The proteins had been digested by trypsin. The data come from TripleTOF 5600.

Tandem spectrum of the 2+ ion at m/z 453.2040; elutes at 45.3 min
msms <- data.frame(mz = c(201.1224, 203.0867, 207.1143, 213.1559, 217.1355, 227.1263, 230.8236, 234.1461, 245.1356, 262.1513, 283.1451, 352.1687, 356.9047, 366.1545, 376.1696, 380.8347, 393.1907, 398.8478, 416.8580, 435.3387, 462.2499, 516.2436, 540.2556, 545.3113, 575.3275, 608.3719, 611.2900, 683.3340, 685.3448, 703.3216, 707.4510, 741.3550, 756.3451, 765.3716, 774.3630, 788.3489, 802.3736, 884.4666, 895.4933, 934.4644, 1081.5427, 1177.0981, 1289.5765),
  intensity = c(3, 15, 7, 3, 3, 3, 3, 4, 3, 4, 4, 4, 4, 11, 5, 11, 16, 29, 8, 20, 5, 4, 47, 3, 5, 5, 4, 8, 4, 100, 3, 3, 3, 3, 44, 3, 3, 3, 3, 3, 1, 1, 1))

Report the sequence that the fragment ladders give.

The precursor has m/z 453.2040 and charge 2+, which gives a neutral mass of 904.393 Da.

For the y series, read from the C-terminus and start from water plus a proton (19.018):
y2 262.1513: +243.1335 = a gap, perhaps D + K, or R + S
y3 393.1907: +131.0394 = M
y4 540.2556: +147.0649 = F
y5 703.3216: +163.0660 = Y
y6 774.3630: +71.0414 = A
Going from the last y ion to the whole peptide (MH+): 131.04 = M

Reading the b ions from the N-terminus, with a proton (1.007) as the start:
b2 203.0867: +202.0794 = a gap, perhaps A + M, or T + T
b3 366.1545: +163.0678 = Y

Together the steps give MAYFM[243.1335 Da], with each open stretch written as its mass.

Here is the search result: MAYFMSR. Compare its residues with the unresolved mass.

243.1335: SR, 243.133 by calculation
Whole peptide: calculated 904.394 Da, measured 904.393.

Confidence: high, 99%
Matched peaks:
b2 203.0867
y2 262.1513
y5(2+) 352.1687
b3 366.1545
y3-NH3 376.1696
y3 393.1907
y4 540.2556
y5 703.3216
y6-H2O 756.3451
y6 774.3630